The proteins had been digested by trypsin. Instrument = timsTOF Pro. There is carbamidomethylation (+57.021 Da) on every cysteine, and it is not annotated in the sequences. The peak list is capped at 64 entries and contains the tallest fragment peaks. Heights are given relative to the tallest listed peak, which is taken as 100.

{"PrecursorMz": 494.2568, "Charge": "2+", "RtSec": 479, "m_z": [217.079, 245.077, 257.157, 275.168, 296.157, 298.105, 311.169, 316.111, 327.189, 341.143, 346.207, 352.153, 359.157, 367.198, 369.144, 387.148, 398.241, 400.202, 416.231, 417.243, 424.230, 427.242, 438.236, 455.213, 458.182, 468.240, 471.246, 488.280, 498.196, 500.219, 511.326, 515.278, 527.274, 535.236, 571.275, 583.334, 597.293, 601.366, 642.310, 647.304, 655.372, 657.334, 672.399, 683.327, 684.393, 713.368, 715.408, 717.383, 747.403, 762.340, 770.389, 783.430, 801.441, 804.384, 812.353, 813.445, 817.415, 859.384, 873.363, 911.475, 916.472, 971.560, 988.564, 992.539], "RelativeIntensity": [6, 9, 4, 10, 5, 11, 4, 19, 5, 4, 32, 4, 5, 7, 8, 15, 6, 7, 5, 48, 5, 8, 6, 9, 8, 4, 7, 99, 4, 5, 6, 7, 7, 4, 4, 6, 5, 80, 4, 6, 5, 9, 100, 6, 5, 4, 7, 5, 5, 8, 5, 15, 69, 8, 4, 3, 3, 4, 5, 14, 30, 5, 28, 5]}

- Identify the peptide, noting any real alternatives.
  ADEALAAAQK (prob. 0.99)

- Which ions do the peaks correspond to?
  int DE-CO at 217.08, int DE at 245.08, y2-H2O at 257.16, y2 at 275.17, b3-H2O at 298.11, b3 at 316.11, y3 at 346.21, a4 at 359.16, b4-H2O at 369.14, b4 at 387.15, y4 at 417.24, y5-NH3 at 471.25, y5 at 488.28, b6 at 571.28, y6 at 601.37, b7 at 642.31, y7-NH3 at 655.37, y7 at 672.40, y8-H2O at 783.43, y8 at 801.44, y9 at 916.47

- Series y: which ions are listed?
  y2, y3, y4, y5, y6, y7, y8 and y9.

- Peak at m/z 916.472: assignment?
  Ion y9 is the peak at m/z 916.472: the last 9 residues (DEALAAAQK), charge 1+.

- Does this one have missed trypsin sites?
  No missed sites.